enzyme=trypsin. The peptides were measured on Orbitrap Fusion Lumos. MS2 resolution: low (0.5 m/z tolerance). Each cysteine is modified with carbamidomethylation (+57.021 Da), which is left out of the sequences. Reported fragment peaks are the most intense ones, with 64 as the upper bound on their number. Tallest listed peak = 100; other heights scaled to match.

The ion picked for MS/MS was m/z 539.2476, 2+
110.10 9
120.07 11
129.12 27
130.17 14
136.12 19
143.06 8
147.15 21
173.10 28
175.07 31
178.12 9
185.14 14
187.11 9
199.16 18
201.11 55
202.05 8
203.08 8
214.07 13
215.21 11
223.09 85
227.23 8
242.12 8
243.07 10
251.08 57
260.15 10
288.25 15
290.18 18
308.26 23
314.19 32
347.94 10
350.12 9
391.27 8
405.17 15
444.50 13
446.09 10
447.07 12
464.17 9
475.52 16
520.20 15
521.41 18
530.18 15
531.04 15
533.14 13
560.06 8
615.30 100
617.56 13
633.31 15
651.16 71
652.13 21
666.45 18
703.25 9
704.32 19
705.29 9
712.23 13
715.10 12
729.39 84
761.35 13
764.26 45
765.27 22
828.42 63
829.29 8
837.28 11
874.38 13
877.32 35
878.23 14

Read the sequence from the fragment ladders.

Neutral mass 1076.481 Da (precursor m/z 539.2476, 2+).

y-ion series, C-terminus onward, starting at 19.018 (water plus a proton):
y1 175.07: +156.05 = R
y2 290.18: +115.11 = D
y3 405.17: +114.99 = D
y4 520.20: +115.03 = D
y5 651.16: +130.96 = M
y6 764.26: +113.10 = L/I
y7 877.32: +113.06 = L/I
The whole peptide (MH+) lies 200.17 above the last y ion, matching a mass that would fit A + E, or L/I + S, or T + V

b series from the N-terminal end, starting value H+ (1.007):
b2 201.11: +200.10 = a mass that would fit A + E, or L/I + S, or T + V
b3 314.19: +113.08 = L/I

What the steps support is {200.10}LLMDDDR; they leave the rest open. L = Leu or Ile.

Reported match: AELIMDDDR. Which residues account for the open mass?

AE accounts for the 200.10 gap (calc. 200.080).
The peptide's calculated mass is 1076.481 Da.

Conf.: 99%
Peaks accounted for: [(173.10, "a2"), (175.07, "y1"), (201.11, "b2"), (290.18, "y2"), (314.19, "b3"), (405.17, "y3"), (520.20, "y4"), (530.18, "parent-H2O^2"), (651.16, "y5"), (652.13, "y5 isotope"), (764.26, "y6"), (765.27, "y6 isotope"), (877.32, "y7"), (878.23, "y7 isotope")]